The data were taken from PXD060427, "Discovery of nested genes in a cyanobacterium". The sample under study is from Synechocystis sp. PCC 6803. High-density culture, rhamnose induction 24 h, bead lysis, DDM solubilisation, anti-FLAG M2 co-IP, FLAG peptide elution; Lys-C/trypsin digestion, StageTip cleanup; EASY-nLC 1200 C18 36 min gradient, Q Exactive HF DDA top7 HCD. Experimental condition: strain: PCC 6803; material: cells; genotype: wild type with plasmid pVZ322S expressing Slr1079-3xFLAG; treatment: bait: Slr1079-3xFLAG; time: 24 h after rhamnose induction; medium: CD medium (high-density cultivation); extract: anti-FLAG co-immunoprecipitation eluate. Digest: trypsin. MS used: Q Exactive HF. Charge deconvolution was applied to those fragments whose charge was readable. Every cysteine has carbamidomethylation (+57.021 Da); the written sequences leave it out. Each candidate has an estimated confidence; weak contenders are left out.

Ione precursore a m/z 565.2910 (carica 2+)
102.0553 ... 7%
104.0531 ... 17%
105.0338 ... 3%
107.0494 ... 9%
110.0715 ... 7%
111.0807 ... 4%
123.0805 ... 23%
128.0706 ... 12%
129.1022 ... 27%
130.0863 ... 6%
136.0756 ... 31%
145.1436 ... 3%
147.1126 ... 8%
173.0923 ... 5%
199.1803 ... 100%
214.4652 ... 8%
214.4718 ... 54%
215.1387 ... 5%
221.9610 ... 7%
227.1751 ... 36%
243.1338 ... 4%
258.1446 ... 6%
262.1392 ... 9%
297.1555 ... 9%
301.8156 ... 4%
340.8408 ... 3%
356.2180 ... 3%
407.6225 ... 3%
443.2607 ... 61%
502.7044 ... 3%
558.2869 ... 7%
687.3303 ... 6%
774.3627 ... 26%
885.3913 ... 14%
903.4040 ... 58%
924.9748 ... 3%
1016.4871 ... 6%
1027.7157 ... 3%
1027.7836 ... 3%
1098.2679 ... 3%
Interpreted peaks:
147.1126  y1 +K
443.2607  y4 +PAQ
558.2869  y5 +D
774.3627  y7 +SE
903.4040  y8 +E
1016.4871  y9 +L
227.1751  b2 +LL
356.2180  b3 +E
129.1022  y1-H2O
130.0863  y1-NH3
258.1446  y2-NH3
885.3913  y8-H2O
199.1803  a2
215.1387  internal LE-CO
243.1338  internal LE
297.1555  internal PAQ
102.0553  E immonium
Likeliest peptide: LLESEDPAQK 99%
Modified residues: none; Share of listed intensity explained: 63%; Bonds covered: 6 of 9; Species: Synechocystis sp.; Order not fixed by the main ion series: S4-E5, P7-Q9